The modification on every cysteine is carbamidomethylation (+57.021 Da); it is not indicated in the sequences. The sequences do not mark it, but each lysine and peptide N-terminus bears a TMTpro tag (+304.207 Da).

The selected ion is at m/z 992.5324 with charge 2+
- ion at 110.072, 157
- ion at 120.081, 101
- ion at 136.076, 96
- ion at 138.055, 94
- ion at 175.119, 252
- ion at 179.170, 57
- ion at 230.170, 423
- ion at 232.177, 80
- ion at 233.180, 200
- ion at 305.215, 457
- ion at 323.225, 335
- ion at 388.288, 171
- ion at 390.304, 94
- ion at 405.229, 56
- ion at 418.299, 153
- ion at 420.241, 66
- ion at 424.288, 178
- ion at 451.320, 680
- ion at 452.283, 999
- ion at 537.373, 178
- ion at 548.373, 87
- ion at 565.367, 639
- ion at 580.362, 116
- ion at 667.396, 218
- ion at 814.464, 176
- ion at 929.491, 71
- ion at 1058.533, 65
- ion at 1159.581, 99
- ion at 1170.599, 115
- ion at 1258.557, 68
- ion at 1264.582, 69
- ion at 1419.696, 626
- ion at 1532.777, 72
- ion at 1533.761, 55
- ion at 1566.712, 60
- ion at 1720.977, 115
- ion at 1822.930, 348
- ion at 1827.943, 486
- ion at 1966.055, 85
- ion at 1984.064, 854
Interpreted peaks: [(451.320, "y(1) +K"), (580.362, "y(2) +E"), (667.396, "y(3) +S"), (814.464, "y(4) +F"), (929.491, "y(5) +D"), (1058.533, "y(6) +E"), (1159.581, "y(7) +T"), (1419.696, "y(9) +PY"), (1532.777, "y(10) +I"), (452.283, "b(1) +F"), (565.367, "b(2) +I"), (1170.599, "b(7)"), (424.288, "a(1)"), (537.373, "a(2)"), (1984.064, "precursor"), (120.081, "immonium F"), (136.076, "immonium Y"), (305.215, "tag ion")]
ID: FIPYTEDFSEK
Match probability: 0.99
Elemental formula: C81[13C]14H140N14[15N]4O27
Theoretical neutral mass: 1983.0486 Da
Explained intensity: 62%
Backbone bonds with an ion: 9 of 10
Organism: Python bivittatus

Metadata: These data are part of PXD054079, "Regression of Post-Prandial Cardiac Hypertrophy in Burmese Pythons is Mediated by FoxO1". Sample: Python bivittatus. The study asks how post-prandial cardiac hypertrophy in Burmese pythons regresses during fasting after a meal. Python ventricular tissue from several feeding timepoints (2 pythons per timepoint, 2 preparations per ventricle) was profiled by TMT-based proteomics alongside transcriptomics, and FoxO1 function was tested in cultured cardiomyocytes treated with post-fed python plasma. Protease used: trypsin. The mass spectrometer used for acquisition was Q Exactive HF-X. Fragment m/z values are singly charged equivalents where a charge could be assigned, and as recorded otherwise.